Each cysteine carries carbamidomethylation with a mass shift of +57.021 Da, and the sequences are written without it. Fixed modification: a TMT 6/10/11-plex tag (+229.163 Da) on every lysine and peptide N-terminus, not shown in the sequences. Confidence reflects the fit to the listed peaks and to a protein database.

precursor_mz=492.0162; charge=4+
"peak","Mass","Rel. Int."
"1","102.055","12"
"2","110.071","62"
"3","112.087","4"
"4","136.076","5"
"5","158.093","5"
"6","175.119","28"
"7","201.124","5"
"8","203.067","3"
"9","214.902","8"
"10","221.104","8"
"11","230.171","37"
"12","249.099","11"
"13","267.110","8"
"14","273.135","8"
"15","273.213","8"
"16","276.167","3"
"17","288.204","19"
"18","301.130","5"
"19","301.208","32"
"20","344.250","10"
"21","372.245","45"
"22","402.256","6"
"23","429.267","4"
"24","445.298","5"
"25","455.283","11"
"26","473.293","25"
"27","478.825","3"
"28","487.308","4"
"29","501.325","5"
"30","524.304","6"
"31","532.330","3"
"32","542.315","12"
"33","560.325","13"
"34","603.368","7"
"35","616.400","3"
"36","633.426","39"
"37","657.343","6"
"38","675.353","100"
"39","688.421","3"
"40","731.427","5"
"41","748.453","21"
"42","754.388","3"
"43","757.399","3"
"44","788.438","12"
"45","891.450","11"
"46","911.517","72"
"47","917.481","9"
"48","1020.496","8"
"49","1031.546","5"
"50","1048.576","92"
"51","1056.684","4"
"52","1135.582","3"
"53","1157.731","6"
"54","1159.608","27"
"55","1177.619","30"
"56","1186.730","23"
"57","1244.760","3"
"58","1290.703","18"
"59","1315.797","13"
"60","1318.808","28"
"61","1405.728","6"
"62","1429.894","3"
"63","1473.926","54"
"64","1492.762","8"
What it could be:
1. AATSDLEHYDKTR (prob. 0.99)
Modifications: only the fixed ones; Molecular formula: C79[13C]8H139N21[15N]2O28; Calculated monoisotopic mass: 1964.0369 Da; Error: -0.6 ppm; Share of listed intensity explained: 77%; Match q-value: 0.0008; Source protein: Nucleobindin-2 (NUCB2, P80303); Species: Homo sapiens; Neutral mass: 1964.036 Da; Order taken from the database: none
Labelled peaks: 175.119 is y1, 276.167 is y2, 633.426 is y3, 748.453 is y4, 911.517 is y5, 1048.576 is y6, 1177.619 is y7, 1290.703 is y8, 1405.728 is y9, 1492.762 is y10, 301.208 is b1, 372.245 is b2, 473.293 is b3, 560.325 is b4, 675.353 is b5, 788.438 is b6, 917.481 is b7, 158.093 is y1-NH3, 616.400 is y3-NH3, 731.427 is y4-NH3, 1031.546 is y6-NH3, 1159.608 is y7-H2O, 455.283 is b3-H2O, 542.315 is b4-H2O, 657.343 is b5-H2O, 273.213 is a1, 344.250 is a2, 445.298 is a3, 532.330 is a4, 203.067 is internal-SD, 249.099 is internal-EH-H2O, 267.110 is internal-EH, 273.135 is internal-HY-CO, 301.130 is internal-HY, 102.055 is imm E, 110.071 is imm H, 112.087 is imm R-NH3, 136.076 is imm Y, 230.171 is whole tag

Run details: Organism(s): Homo sapiens. Conditions of this sample: strain: iPSC line with NKX2-1 GFP and SFTPC tdTomato reporters; material: iPSC-derived alveolar epithelial type 2 cells; genotype: doxycycline-inducible KRAS G12D in AAVS1; extract: whole proteome; tmt mix: doxycycline vs vehicle. Proteolytic enzyme: trypsin. Data acquired on Q Exactive HF-X. Peaks come from MaxQuant's processed lists, in which most multiply charged fragments are given as 1+.